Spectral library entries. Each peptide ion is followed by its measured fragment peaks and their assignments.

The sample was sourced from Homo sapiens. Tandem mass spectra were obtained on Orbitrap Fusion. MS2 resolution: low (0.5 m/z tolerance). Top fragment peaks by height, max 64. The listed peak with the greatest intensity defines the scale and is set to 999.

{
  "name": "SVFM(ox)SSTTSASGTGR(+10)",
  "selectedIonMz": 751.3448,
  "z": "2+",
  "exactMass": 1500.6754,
  "peak_mz": [129.03, 137.09, 147.05, 155.06, 159.03, 175.04, 185.11, 187.09, 201.05, 214.07, 215.15, 225.97, 229.07, 235.02, 242.03, 243.09, 244.12, 249.12, 261.08, 277.07, 295.06, 301.16, 329.11, 334.14, 360.11, 374.18, 378.12, 400.15, 452.19, 475.28, 476.23, 481.29, 487.21, 539.25, 558.18, 630.30, 645.25, 646.36, 685.32, 686.38, 703.27, 710.04, 719.45, 720.33, 733.38, 734.36, 735.40, 742.56, 743.34, 746.34, 747.45, 847.32, 848.34, 934.40, 935.34, 1003.42, 1021.41, 1022.42, 1052.41, 1104.39, 1105.41, 1168.40, 1236.45, 1251.42],
  "i": [197, 312, 115, 130, 337, 421, 170, 398, 126, 553, 175, 163, 129, 117, 125, 108, 170, 151, 481, 202, 244, 119, 145, 266, 313, 186, 343, 116, 141, 267, 107, 108, 186, 139, 172, 108, 300, 145, 488, 235, 140, 115, 182, 167, 144, 168, 144, 157, 179, 329, 122, 422, 190, 409, 254, 171, 999, 547, 218, 291, 199, 183, 124, 123],
  "ion": ["", "", "", "", "a2", "", "y1", "b2", "", "", "", "", "", "", "y2", "", "", "", "", "", "", "", "", "b3", "", "", "", "y4", "", "", "", "b4", "y5", "", "y6", "", "y7", "y7 iso1", "", "", "", "", "", "", "", "", "", "parent-H2O^2", "", "y8", "y8 iso1", "y9", "y9 iso1", "y10", "y10 iso1", "y11-H2O", "y11", "y11 iso1", "", "", "", "y12", "", ""]
}
ID confidence: almost certain, 99%

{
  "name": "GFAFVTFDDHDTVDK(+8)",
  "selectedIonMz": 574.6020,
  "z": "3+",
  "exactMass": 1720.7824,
  "peak_mz": [155.04, 173.11, 177.07, 178.07, 183.07, 185.11, 187.06, 191.10, 201.09, 205.06, 206.04, 215.08, 219.09, 220.10, 221.07, 229.10, 231.05, 247.08, 249.06, 252.11, 253.05, 258.05, 270.11, 276.08, 277.08, 298.17, 330.14, 331.90, 349.17, 357.08, 369.10, 419.33, 470.22, 471.22, 476.66, 510.25, 511.17, 550.38, 557.25, 568.23, 583.29, 584.16, 585.19, 600.87, 650.37, 662.32, 663.37, 665.21, 711.04, 722.29, 723.37, 731.17, 830.30, 832.32, 837.38, 838.36, 952.33, 953.36, 1047.32, 1099.40, 1100.39, 1200.40, 1201.42, 1202.42],
  "i": [162, 122, 999, 91, 56, 66, 60, 294, 273, 472, 62, 63, 466, 79, 198, 60, 62, 232, 47, 48, 70, 49, 175, 185, 54, 155, 61, 60, 49, 72, 45, 65, 144, 47, 68, 115, 50, 136, 49, 53, 48, 54, 98, 211, 76, 158, 52, 50, 125, 144, 84, 67, 53, 46, 128, 52, 190, 94, 54, 150, 110, 217, 152, 61],
  "ion": ["y1", "", "a2", "", "", "y3^2", "b2-H2O", "", "", "b2", "", "", "", "", "", "", "", "", "", "y2-H2O", "y2-NH3", "b3-H2O", "y2", "b3", "", "", "", "", "", "", "y3", "y7^2", "y4", "y4 iso1", "y8^2", "", "", "y9^2", "", "y5-NH3", "", "", "y5", "y10^2", "y11^2", "", "", "", "", "y6", "y6 iso1", "", "", "", "y7", "y7 iso1", "y8", "y8 iso1", "", "y9", "y9 iso1", "y10", "y10 iso1", ""]
}
ID confidence: almost certain, 99%

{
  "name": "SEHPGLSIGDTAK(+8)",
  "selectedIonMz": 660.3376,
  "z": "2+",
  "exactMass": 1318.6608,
  "peak_mz": [131.07, 137.09, 138.04, 155.05, 156.02, 183.08, 184.15, 185.14, 199.06, 201.11, 202.06, 211.07, 217.06, 226.09, 229.10, 235.12, 267.15, 268.14, 274.09, 295.07, 318.09, 327.16, 336.09, 337.07, 340.06, 354.12, 355.07, 358.14, 439.23, 440.15, 442.18, 483.89, 499.15, 504.15, 505.20, 543.47, 552.44, 569.20, 612.38, 633.18, 634.21, 640.30, 641.29, 651.61, 699.35, 700.35, 708.31, 732.27, 733.29, 797.30, 798.30, 812.38, 813.39, 861.30, 862.30, 869.39, 870.36, 897.38, 948.44, 949.44, 965.50, 966.48, 967.47, 993.40],
  "i": [60, 223, 58, 233, 72, 192, 58, 50, 45, 233, 88, 99, 50, 116, 105, 97, 67, 74, 50, 50, 109, 173, 364, 116, 74, 470, 146, 47, 47, 88, 49, 138, 122, 66, 47, 209, 174, 46, 110, 44, 64, 125, 67, 43, 127, 54, 44, 48, 46, 43, 76, 70, 52, 55, 67, 201, 64, 50, 93, 54, 53, 999, 468, 70],
  "ion": ["", "y1-H2O", "", "y1", "", "", "", "", "b2-H2O", "", "", "", "b2", "y2", "", "", "", "", "", "", "", "y3", "b3-H2O", "", "", "b3", "b3 iso1", "", "", "", "y4", "y10^2", "y5", "", "", "y11-H2O^2", "y11^2", "", "y6", "", "", "", "", "", "y7", "y7 iso1", "b7", "", "", "", "", "y8", "", "", "", "y9", "y9 iso1", "", "y10-H2O", "", "", "y10", "y10 iso1", "b10"]
}
ID confidence: almost certain, 99%

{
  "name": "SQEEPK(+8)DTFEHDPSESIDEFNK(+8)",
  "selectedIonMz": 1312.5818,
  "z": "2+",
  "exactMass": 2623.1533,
  "peak_mz": [216.09, 234.10, 269.08, 345.02, 416.17, 527.27, 545.32, 660.26, 726.25, 783.51, 822.29, 860.39, 883.30, 890.50, 891.48, 900.51, 901.46, 905.36, 942.46, 960.04, 978.40, 1000.47, 1001.49, 1010.45, 1040.73, 1041.44, 1076.18, 1077.00, 1089.47, 1097.47, 1105.41, 1131.82, 1140.61, 1156.64, 1173.46, 1174.52, 1175.46, 1178.53, 1199.50, 1200.50, 1205.47, 1207.72, 1222.08, 1235.71, 1236.61, 1286.60, 1288.53, 1294.63, 1295.63, 1296.55, 1304.09, 1305.24, 1314.73, 1336.57, 1416.54, 1417.45, 1418.52, 1424.57, 1425.60, 1426.49, 1451.51, 1452.48, 1453.57, 1625.80],
  "i": [229, 234, 192, 144, 191, 139, 358, 249, 191, 225, 226, 225, 160, 212, 146, 414, 153, 139, 168, 144, 256, 541, 272, 198, 144, 186, 605, 263, 138, 166, 213, 226, 186, 151, 999, 666, 239, 166, 141, 210, 144, 185, 141, 242, 151, 224, 154, 367, 430, 139, 845, 147, 166, 146, 309, 197, 181, 295, 405, 307, 617, 638, 321, 178],
  "ion": ["b2", "", "y2", "b3", "y3", "", "y4", "y5", "b12^2", "", "b7", "y7", "", "", "", "", "", "b8-H2O", "", "", "", "", "", "", "", "", "y18^2", "", "", "", "", "", "y19^2", "", "y10", "y10 iso1", "", "b20^2", "b10", "", "y20^2", "", "", "b21^2", "", "", "y11", "", "", "", "", "", "", "b11", "", "", "", "", "y12", "y12 iso1", "b12", "b12 iso1", "", ""]
}
ID confidence: almost certain, 99%